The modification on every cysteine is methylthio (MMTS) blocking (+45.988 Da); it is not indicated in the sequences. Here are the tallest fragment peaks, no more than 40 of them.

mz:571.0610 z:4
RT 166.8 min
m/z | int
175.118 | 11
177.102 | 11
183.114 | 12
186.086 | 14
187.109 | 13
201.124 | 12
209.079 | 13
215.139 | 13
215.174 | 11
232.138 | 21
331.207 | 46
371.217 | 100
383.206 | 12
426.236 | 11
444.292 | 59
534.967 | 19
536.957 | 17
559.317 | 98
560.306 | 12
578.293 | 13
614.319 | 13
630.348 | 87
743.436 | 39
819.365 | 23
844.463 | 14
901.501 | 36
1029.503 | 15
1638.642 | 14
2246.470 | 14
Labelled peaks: y1 +R (175.118), y2 +G (232.138), y3 +V (331.207), y4 +I (444.292), y5 +D (559.317), y6 +A (630.348), y7 +L (743.436), b2 +VS (187.109), b9 (844.463), b10 +G (901.501), b7-H2O (614.319), internal TV-H2O (183.114), internal GQ (186.086), internal TV (201.124), internal TL (215.139)
Matches:
  VSTSVGTVIGQFGFGTLADIVGR, probability 90%
Calculated mass: 2280.2114 Da
Error: +1.5 ppm
Intensity explained: 63%
Bond coverage: 10 of 22
From protein: Inorganic phosphate transporter PHO84 (PHO84, P25297)
Precursor neutral mass: 2280.215 Da
Order not fixed by the main ion series: V1-S2, T3-I9, Q11-T16

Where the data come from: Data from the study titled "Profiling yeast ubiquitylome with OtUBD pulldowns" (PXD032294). Source organism: Saccharomyces cerevisiae. Conditions of this sample: material: whole cell lysate, affinity pulldown eluate; medium: YPD; time: mid-exponential phase. The proteins had been digested by trypsin. The mass spectrometer used for acquisition was Q Exactive.